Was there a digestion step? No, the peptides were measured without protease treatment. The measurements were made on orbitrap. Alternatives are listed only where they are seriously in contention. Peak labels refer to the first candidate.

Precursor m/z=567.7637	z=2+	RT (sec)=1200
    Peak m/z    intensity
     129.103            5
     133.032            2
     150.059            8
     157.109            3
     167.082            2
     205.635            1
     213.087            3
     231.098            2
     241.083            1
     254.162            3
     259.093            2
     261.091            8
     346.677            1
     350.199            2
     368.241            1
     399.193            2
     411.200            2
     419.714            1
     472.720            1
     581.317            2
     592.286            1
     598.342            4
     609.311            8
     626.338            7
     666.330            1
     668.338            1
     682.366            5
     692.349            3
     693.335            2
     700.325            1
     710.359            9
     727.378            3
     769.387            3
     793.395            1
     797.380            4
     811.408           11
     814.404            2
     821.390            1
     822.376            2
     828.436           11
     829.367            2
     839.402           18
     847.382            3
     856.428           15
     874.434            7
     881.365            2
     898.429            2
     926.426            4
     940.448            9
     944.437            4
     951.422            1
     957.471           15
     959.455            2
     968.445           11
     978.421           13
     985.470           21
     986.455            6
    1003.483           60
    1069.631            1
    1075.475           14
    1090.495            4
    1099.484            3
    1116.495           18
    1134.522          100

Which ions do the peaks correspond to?
ion	m/z
y1	150.059
b2	254.162
y2-H2O	261.091
b7-H2O++	419.714
a5	598.342
b5-NH3	609.311
b5	626.338
int PRSETE	700.325
b6-NH3	710.359
a7	828.436
b7-NH3	839.402
b7	856.428
y7	881.365
a8	957.471
b8-NH3	968.445
y8	978.421
b8	985.470
precursor	1134.522

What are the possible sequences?
RPRSETEEM [0.99]

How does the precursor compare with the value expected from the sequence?
By calculation the m/z is 567.7640, which means an error of -0.6 ppm.